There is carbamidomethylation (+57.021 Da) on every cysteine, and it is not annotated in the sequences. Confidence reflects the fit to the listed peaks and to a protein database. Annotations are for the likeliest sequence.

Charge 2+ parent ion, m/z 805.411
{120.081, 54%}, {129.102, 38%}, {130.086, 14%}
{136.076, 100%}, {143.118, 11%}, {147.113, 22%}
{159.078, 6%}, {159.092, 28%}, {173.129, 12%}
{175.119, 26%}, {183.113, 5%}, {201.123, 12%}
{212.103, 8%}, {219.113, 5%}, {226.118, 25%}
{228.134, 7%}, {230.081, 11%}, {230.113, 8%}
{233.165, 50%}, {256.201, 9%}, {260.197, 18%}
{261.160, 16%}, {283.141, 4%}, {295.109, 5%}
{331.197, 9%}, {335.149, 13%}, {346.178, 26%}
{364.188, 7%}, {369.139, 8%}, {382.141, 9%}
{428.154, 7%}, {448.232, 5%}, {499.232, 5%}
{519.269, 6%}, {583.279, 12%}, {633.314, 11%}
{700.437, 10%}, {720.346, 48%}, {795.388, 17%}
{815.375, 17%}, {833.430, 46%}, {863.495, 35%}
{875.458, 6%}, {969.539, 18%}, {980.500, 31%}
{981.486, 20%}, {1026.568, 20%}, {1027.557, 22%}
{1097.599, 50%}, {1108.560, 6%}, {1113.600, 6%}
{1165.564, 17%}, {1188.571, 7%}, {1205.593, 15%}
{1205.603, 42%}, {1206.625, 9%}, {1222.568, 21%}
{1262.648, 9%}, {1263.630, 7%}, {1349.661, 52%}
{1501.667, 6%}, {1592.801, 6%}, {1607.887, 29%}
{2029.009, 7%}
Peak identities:
F immonium: 120.081
y1+: 175.119
a2+: 233.165
b2+: 261.160
int(GPQ): 283.141
y2+: 335.149
y3+: 448.232
y4+: 519.269
y5+: 633.314
y6+: 720.346
y7+: 833.430
y8+: 980.500
y9+: 1108.560
y10-NH3+: 1188.571
y10+: 1205.603
y12+: 1349.661
Putative IDs: {"FISGPQFLSNALCR": "99%"}
Chemical formula: C72H112N20O20S; Calculated monoisotopic mass: 1608.8082 Da; Matched intensity: 35%; Bond coverage: 11 of 13; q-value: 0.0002; Protein's organism: Nematostella vectensis; Residues the ladder does not order: F1-I2, S3-G4

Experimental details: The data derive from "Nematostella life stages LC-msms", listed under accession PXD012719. Sampled organism(s): Nematostella vectensis. The digesting enzyme was trypsin. MS instrument: Q Exactive. Multiply charged fragments may be listed at their singly charged m/z, since the data were charge-deconvoluted.